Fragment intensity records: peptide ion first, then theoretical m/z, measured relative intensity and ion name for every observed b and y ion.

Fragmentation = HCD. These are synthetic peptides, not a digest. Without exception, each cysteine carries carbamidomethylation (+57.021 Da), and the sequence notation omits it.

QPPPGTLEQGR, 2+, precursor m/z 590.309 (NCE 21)
    226.119 ... 2 b2
    232.140 ... 3 y2
    360.199 ... 4 y3
    477.754 ... 100 y9^2
    489.242 ... 7 y4
    526.280 ... 2 y10^2
    602.326 ... 5 y5
    703.373 ... 2 y6
    760.395 ... 2 y7
    857.448 ... 9 y8
    954.500 ... 15 y9

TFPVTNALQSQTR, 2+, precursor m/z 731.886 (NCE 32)
    175.119 ... 6 y1
    249.123 ... 20 b2
    276.167 ... 5 y2
    346.176 ... 6 b3
    404.225 ... 5 y3
    445.245 ... 2 b4
    491.257 ... 26 y4
    509.767 ... 2 y9^2
    607.828 ... 71 y11^2
    619.316 ... 35 y5
    681.362 ... 4 y12^2
    732.400 ... 45 y6
    803.437 ... 27 y7
    917.480 ... 37 y8
    1018.528 ... 100 y9
    1117.596 ... 19 y10
    1214.649 ... 54 y11

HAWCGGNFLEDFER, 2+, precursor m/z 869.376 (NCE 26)
    175.119 ... 10 y1
    209.103 ... 100 b2
    395.183 ... 23 b3
    451.230 ... 19 y3
    555.213 ... 10 b4
    566.257 ... 8 y4
    612.235 ... 2 b5
    672.288 ... 3 y11^2
    695.299 ... 8 y5
    765.328 ... 5 y12^2
    783.299 ... 3 b7
    800.846 ... 5 y13^2
    808.384 ... 7 y6
    930.368 ... 4 b8
    955.452 ... 6 y7
    1043.452 ... 4 b9
    1069.495 ... 5 y8
    1126.516 ... 5 y9
    1172.494 ... 5 b10
    1183.538 ... 22 y10
    1287.521 ... 7 b11
    1343.568 ... 29 y11
    1529.648 ... 45 y12
    1563.632 ... 2 b13
    1600.685 ... 9 y13

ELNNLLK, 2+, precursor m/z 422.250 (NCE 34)
    147.113 ... 100 y1
    243.134 ... 4 b2
    260.197 ... 71 y2
    373.281 ... 28 y3
    487.324 ... 26 y4
    601.367 ... 66 y5
    714.451 ... 7 y6

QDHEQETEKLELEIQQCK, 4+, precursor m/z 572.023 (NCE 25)
    147.113 ... 6 y1
    282.134 ... 11 y4^2
    307.143 ... 11 y2
    319.630 ... 3 b5^2
    338.676 ... 26 y5^2
    384.151 ... 3 b6^2
    403.197 ... 2 y6^2
    434.675 ... 2 b7^2
    435.202 ... 29 y3
    456.541 ... 2 b11^3
    459.739 ... 2 y7^2
    494.235 ... 6 b12^3
    499.197 ... 1 b8^2
    510.194 ... 3 b4
    537.250 ... 14 b13^3
    563.261 ... 100 y4
    574.944 ... 2 b14^3
    617.630 ... 1 b15^3
    619.786 ... 2 b10^2
    638.253 ... 3 b5
    644.850 ... 1 y10^2
    660.317 ... 2 b16^3
    676.345 ... 44 y5
    681.333 ... 2 y16^3
    684.307 ... 32 b11^2
    709.371 ... 3 y11^2
    713.660 ... 2 b17^3
    719.676 ... 3 y17^3
    740.849 ... 34 b12^2
    759.895 ... 8 y12^2
    767.295 ... 5 b6
    805.387 ... 99 y6
    824.417 ... 3 y13^2
    861.913 ... 12 b14^2
    868.343 ... 2 b7
    918.471 ... 3 y7
    925.942 ... 1 b15^2
    997.386 ... 8 b8

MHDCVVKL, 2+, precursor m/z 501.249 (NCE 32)
    132.102 ... 31 y1
    260.197 ... 91 y2
    269.107 ... 100 b2
    359.265 ... 13 y3
    384.134 ... 31 b3
    435.729 ... 63 y7^2
    544.164 ... 52 b4
    618.364 ... 9 y5
    643.233 ... 96 b5
    733.391 ... 39 y6
    742.301 ... 64 b6
    870.450 ... 22 y7

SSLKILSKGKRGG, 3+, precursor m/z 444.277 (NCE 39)
    175.071 ... 17 b2
    209.132 ... 1 y4^2
    237.643 ... 7 y5^2
    288.155 ... 2 b3
    289.162 ... 10 y3
    301.690 ... 9 y6^2
    345.206 ... 21 y7^2
    401.748 ... 24 y8^2
    416.250 ... 5 b4
    417.257 ... 14 y4
    458.290 ... 22 y9^2
    474.278 ... 100 y5
    522.338 ... 24 y10^2
    529.334 ... 12 b5
    578.880 ... 5 y11^2
    602.373 ... 22 y6
    622.396 ... 2 y12^2
    642.419 ... 2 b6
    689.405 ... 50 y7
    802.489 ... 39 y8
    915.573 ... 18 y9
    1043.668 ... 1 y10

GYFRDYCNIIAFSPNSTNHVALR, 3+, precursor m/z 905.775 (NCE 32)
    175.119 ... 7 y1
    288.203 ... 4 y2
    359.240 ... 12 y3
    449.249 ... 6 y8^2
    458.309 ... 7 y4
    481.695 ... 4 b7^2
    524.262 ... 2 b4
    538.716 ... 20 b8^2
    554.797 ... 50 y10^2
    595.258 ... 30 b9^2
    595.367 ... 7 y5
    598.313 ... 21 y11^2
    639.289 ... 4 b5
    651.800 ... 7 b10^2
    671.847 ... 4 y12^2
    687.319 ... 4 b11^2
    707.365 ... 7 y13^2
    709.410 ... 8 y6
    802.352 ... 5 b6
    804.369 ... 3 b13^2
    810.458 ... 7 y7
    897.490 ... 13 y8
    962.383 ... 6 b7
    1011.533 ... 12 y9
    1076.425 ... 44 b8
    1108.586 ... 100 y10
    1189.510 ... 42 b9
    1195.618 ... 40 y11
    1214.561 ... 2 b21^2
    1302.594 ... 13 b10
    1342.686 ... 27 y12
    1373.631 ... 22 b11
    1413.723 ... 30 y13
    1520.699 ... 9 b12
    1526.807 ... 9 y14
    1607.731 ... 8 b13